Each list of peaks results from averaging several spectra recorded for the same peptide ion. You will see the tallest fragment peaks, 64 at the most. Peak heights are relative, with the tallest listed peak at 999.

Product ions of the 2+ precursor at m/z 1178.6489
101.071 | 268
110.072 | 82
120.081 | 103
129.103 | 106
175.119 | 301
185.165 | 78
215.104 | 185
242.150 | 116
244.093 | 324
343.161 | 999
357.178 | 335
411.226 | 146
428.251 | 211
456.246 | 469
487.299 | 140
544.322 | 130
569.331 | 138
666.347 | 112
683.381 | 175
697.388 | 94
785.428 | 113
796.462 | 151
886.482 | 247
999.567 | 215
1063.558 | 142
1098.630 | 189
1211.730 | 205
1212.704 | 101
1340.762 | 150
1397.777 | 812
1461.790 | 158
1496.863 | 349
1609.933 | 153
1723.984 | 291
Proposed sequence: VDQLINLVGELVITQSM(ox)LAQR, confident
Chemical formula: C102H178N28O33S
Matched intensity: 89%
Bonds covered: 10 of 20
Species: Escherichia coli
Labelled peaks:
- imm Q, 101.071
- y1, 175.119
- b2, 215.104
- int. QL, 242.150
- int. DQ, 244.093
- b3, 343.161
- int. DQL, 357.178
- a4, 428.251
- b4, 456.246
- y4, 487.299
- b5, 569.331
- b6-NH3, 666.347
- b6, 683.381
- y7-CH4SO, 785.428
- b7, 796.462
- y8-CH4SO, 886.482
- y9-CH4SO, 999.567
- y9, 1063.558
- y10-CH4SO, 1098.630
- y11-CH4SO, 1211.730
- y12-CH4SO, 1340.762
- y13-CH4SO, 1397.777
- y13, 1461.790
- y14-CH4SO, 1496.863
- y15-CH4SO, 1609.933
- y16-CH4SO, 1723.984

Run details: In terms of species, the sample is from Escherichia coli. Precursor fragmentation: HCD.